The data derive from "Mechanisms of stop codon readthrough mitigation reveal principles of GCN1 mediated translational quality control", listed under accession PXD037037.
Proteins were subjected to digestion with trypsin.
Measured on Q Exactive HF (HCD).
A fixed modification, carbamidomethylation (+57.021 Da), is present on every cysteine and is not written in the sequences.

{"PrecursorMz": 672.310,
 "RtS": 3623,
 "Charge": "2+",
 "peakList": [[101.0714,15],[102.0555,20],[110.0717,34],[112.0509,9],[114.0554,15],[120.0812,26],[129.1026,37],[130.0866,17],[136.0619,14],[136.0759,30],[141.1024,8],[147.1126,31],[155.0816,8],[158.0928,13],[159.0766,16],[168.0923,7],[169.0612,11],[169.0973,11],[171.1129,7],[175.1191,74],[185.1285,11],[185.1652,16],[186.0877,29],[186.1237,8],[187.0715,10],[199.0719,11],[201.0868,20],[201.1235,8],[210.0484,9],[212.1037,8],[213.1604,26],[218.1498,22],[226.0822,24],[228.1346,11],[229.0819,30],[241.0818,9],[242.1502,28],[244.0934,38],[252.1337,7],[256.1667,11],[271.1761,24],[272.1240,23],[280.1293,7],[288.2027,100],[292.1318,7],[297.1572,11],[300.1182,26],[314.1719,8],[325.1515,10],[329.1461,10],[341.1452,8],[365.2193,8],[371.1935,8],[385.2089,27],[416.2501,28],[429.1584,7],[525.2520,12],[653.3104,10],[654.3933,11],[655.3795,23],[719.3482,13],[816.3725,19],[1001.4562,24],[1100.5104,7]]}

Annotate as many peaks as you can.
147.1126 (y1), 218.1498 (y2), 365.2193 (y3), 525.2520 (y4), 653.3104 (y5), 816.3725 (y6), 1001.4562 (y8), 1100.5104 (y9), 244.0934 (b2), 129.1026 (y1-H2O), 130.0866 (y1-NH3), 201.1235 (y2-NH3), 226.0822 (b2-H2O), 325.1515 (b3-H2O), 102.0555 (a1), 101.0714 (Imm-Q), 120.0812 (Imm-F), 136.0759 (Imm-Y)

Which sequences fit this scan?
#1 ENVGQYQCFAK - 99%

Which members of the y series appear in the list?
y1, y2, y3, y4, y5, y6, y8 and y9.